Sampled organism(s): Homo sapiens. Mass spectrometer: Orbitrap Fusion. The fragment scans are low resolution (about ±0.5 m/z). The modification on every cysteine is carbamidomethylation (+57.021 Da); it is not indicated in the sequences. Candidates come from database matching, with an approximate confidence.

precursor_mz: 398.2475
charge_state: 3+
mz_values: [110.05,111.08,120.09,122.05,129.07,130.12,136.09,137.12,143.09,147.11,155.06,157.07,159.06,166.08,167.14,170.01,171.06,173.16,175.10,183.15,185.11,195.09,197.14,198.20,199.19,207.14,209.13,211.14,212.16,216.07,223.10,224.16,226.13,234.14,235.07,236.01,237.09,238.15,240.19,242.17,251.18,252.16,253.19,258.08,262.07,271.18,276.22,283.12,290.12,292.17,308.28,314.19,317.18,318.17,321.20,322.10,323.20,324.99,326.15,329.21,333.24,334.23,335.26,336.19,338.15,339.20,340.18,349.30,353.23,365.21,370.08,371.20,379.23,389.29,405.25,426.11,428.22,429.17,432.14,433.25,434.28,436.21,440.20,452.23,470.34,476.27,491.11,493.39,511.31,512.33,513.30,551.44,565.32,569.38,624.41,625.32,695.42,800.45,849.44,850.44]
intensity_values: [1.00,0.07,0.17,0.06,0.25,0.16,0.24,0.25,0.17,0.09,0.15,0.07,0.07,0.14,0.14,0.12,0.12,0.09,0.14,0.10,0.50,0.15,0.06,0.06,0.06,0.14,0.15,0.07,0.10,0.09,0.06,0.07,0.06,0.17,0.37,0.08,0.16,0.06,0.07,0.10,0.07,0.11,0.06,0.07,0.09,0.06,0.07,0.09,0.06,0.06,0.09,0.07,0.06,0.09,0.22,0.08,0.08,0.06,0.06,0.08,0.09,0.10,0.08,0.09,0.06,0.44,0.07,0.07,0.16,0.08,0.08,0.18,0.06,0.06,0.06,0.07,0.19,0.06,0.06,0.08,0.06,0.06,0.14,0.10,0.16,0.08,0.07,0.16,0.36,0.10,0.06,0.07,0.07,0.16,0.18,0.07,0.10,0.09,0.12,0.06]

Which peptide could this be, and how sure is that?
K(+8.01)PHVVIATPGR(+10.01)
Probability: 99%

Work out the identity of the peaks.
  110.05 immonium H
  167.14 y1-H2O+
  185.11 y1+
  224.16 y2-H2O+
  234.14 b2+
  242.17 y2+
  321.20 y3-H2O+
  339.20 y3+
  371.20 b3+
  428.22 b8++
  440.20 y4+
  470.34 b4+
  476.27 b9++
  511.31 y5+
  512.33 y5+ M+1
  569.38 b5+
  624.41 y6+
  625.32 y6+ M+1

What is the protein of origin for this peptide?
Probable ATP-dependent RNA helicase DDX49 (DDX49, Q9Y6V7), residues 120 to 130.

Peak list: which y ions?
y1, y2, y3, y4, y5 and y6.

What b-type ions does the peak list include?
b2, b3, b4, b5, b8 and b9.